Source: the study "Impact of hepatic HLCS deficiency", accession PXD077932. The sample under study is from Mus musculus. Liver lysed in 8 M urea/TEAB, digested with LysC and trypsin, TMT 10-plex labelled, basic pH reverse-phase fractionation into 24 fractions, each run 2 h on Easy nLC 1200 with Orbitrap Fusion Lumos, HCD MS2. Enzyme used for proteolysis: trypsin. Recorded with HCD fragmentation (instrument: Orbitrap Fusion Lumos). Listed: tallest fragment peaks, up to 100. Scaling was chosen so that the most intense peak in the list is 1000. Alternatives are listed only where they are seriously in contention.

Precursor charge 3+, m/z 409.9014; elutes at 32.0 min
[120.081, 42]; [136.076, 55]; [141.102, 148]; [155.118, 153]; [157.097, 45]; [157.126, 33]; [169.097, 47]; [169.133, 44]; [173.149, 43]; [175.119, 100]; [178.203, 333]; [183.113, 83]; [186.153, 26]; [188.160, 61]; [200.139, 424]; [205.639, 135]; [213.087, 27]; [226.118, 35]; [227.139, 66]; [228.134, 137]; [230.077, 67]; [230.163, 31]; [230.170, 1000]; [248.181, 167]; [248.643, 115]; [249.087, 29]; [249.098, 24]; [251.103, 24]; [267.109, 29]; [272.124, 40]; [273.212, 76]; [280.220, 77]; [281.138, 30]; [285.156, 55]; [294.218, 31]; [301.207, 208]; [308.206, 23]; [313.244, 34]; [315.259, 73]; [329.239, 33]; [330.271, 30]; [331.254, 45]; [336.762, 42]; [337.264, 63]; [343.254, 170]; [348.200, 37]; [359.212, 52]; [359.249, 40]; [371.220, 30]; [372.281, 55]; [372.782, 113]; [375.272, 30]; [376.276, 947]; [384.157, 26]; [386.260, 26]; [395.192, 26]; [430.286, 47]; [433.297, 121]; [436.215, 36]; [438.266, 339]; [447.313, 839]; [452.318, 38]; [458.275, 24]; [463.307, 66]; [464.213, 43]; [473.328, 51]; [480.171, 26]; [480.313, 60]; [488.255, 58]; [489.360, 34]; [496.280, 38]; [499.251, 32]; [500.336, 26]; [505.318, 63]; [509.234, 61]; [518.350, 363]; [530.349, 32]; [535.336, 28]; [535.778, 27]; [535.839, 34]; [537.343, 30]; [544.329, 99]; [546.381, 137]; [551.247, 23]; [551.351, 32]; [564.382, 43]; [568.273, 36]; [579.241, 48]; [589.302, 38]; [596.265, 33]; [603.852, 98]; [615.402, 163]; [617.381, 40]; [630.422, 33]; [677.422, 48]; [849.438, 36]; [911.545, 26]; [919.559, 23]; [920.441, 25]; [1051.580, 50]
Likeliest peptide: NIGVDNPAAK[TMT6plex], probability 0.99
Mods: a TMT 6/10/11-plex tag on K10
Calculated monoisotopic mass: 1226.6822 Da
Intensity explained: 44%
Bond coverage: 7 of 9
Taxon: Mus musculus
Residues whose order the peaks leave open: N1-I2, V4-D5
Fragment annotation:
tag ion: 230.170
y1: 376.276
y2: 447.313
a2: 200.139
y3: 518.350
y4: 615.402
b2: 228.134
b3: 285.156
y2-NH3: 430.286
internal GVD: 272.124
y1-NH3: 359.249
b6-NH3: 596.265
b5: 499.251
y3-H2O: 500.336
y4++: 308.206